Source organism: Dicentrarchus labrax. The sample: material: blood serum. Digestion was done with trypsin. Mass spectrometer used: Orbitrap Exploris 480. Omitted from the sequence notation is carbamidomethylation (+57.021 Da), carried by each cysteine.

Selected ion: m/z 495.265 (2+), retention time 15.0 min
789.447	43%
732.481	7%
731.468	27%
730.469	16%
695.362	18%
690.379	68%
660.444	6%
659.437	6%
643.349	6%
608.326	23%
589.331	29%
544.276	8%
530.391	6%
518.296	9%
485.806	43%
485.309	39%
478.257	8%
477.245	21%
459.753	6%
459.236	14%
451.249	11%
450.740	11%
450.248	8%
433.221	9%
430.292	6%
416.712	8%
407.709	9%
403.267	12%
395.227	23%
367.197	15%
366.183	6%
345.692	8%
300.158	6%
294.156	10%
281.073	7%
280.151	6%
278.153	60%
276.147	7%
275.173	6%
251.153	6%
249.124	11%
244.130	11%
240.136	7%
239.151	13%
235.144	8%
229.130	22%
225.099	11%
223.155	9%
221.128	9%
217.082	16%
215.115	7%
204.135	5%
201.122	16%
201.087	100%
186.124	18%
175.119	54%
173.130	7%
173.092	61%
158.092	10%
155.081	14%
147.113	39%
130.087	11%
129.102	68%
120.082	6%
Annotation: 201.09 [b2], 129.10 [y1-H2O], 690.38 [y6], 173.09 [a2], 789.45 [y7], 147.11 [y1], 589.33 [y5], 395.23 [y7++], 403.27 [y3], 130.09 [y1-NH3], 450.74 [y8-H2O++], 518.30 [y4], 345.69 [y6++], 300.16 [b3], 459.75 [y8++], 275.17 [y2]
Suggested sequence: AEVTADKQK
Reliability: 0.99
Lower-ranked matches: none close
Modifications: none | Elemental formula: C41H72N12O16 | Calculated mass: 988.5189 Da | Backbone bonds with an ion: 8 of 8 | From protein: Vitellogenin domain-containing protein (apobb.1, A0A8C4GX89) | Position in protein: 3313-3321 | Precursor neutral mass: 988.515 Da | Residues the ladder does not order: none